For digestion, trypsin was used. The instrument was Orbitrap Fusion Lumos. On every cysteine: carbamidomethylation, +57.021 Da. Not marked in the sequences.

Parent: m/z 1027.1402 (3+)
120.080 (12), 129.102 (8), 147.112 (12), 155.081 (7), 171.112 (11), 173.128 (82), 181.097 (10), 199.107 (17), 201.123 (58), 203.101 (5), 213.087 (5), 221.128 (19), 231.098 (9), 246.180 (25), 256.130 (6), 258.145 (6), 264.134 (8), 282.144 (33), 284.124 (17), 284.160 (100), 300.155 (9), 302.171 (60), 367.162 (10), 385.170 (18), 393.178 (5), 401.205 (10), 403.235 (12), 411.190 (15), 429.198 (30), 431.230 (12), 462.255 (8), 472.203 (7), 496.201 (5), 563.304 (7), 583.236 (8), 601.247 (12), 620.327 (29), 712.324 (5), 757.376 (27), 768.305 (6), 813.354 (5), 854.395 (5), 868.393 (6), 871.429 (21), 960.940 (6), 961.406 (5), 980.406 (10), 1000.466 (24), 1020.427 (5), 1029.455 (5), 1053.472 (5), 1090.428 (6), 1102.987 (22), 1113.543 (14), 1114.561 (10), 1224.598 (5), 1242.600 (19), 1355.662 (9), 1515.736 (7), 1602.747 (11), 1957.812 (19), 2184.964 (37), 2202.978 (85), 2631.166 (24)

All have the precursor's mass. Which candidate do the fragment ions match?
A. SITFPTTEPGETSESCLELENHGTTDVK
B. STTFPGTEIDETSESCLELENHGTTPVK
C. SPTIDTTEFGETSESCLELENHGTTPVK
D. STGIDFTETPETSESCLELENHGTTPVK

The answer is A.

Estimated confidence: 0.99
Assignments:
F immonium	120.080
y1-H2O	129.102
y1	147.112
int(PG)	155.081
int(PT-CO)	171.112
a2	173.128
int(PT-H2O)	181.097
int(PT)	199.107
b2	201.123
int(TT)	203.101
int(TE-H2O)	213.087
int(TE)	231.098
y2	246.180
int(PTT-H2O)	282.144
int(EPG)	284.124
b3-H2O	284.160
int(PTT)	300.155
b3	302.171
int(TEPG)	385.170
int(PTTE)	429.198
b4-H2O	431.230
y4	462.255
int(PGETS)	472.203
y5	563.304
int(PGETSE)	601.247
y6	620.327
y7	757.376
y8-NH3	854.395
y8	871.429
y9	1000.466
y19^2	1053.472
y10	1113.543
y11-H2O	1224.598
y11	1242.600
y12	1355.662
y13	1515.736
y14	1602.747
y20-H2O	2184.964
y20	2202.978
y24	2631.166